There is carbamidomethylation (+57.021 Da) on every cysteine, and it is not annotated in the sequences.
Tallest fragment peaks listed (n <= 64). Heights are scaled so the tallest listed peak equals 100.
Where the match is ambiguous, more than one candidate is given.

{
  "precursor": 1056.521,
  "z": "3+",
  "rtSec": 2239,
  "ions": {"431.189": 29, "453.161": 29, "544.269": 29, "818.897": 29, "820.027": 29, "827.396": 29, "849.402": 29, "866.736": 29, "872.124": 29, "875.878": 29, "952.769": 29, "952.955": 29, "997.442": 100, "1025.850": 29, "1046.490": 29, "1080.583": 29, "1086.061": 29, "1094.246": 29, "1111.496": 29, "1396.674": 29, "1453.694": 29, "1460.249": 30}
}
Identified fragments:
997.442,y8
1396.674,y12
1453.694,y13 +G
827.396,y15^2 +IS
1086.061,b20^2
818.897,y15-NH3^2
Rank 1: SWAQATLWDKDIVISGTGQIEGLMDYNR (prob. 60%)

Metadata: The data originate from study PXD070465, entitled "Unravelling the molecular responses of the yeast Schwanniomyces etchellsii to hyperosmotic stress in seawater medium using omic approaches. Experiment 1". Conditions of this sample: organism: Schwanniomyces etchellsii; strain: CECT 11406; material: yeast cells. For digestion, trypsin was used. The instrument used was TripleTOF 6600+.